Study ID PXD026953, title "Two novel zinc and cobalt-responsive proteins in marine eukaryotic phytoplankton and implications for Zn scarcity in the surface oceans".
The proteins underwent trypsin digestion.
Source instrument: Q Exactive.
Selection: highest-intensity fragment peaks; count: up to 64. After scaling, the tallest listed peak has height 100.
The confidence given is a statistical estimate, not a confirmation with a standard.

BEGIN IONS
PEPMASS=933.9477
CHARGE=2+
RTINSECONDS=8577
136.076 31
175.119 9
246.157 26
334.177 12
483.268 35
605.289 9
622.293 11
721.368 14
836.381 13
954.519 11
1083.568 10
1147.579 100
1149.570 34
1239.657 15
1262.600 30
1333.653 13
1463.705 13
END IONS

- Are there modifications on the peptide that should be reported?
  No modifications to list.

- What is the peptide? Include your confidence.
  {"LGYAEADPTLDVGGFDAR": "99%"}

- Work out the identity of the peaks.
  Y immonium 136.076; y1 175.119; y2 246.157; b3 334.177; b6 605.289; y6 622.293; y7 721.368; y8 836.381; y11 1147.579; y12 1262.600; y13 1333.653

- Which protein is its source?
  Homoserine dehydrogenase (PHATRDRAFT_26813, B7FWT4, Phaeodactylum tricornutum), residues 232 to 249 (not unique: other genes encoding it, 2).

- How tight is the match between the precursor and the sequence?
  We calculate m/z 933.9471, so the error is +0.7 ppm.

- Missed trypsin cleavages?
  None.

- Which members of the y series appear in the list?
  y1, y2, y6, y7, y8, y11, y12 and y13.